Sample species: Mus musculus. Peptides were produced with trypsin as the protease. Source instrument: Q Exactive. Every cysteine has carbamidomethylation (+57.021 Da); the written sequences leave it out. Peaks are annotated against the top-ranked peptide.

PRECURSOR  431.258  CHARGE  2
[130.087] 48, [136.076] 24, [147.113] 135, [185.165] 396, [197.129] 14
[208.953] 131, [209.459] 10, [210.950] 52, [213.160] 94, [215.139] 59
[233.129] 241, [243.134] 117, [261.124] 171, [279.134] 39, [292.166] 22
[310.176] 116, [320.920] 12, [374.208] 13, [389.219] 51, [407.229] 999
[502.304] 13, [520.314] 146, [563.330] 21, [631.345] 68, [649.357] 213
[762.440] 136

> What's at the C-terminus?
It is lysine (K).

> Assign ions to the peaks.
147.11 [y1 +K] | 310.18 [y2 +Y] | 407.23 [y3 +P] | 520.31 [y4 +I] | 649.36 [y5 +E] | 213.16 [b2 +IV] | 130.09 [y1-NH3] | 292.17 [y2-H2O] | 389.22 [y3-H2O] | 502.30 [y4-H2O] | 631.35 [y5-H2O] | 185.17 [a2] | 215.14 [int EI-CO] | 233.13 [int PY-CO] | 243.13 [int EI] | 261.12 [int PY] | 374.21 [int IPY] | 136.08 [imm Y]

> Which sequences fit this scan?
IVEIPYK
Reliability: 0.95
Alternative assignments: none

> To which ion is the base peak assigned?
m/z 407.229, ion y3, the last 3 residues (PYK), charge 1+.

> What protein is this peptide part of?
Squamous cell carcinoma antigen 2 (Scca2, Q9Z2G2), residues 229 to 235; number of other genes with the same peptide: 4.

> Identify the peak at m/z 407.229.
The signal at m/z 407.229 corresponds to y3, namely the last 3 residues (PYK), charge 1+.

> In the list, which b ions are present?
b2.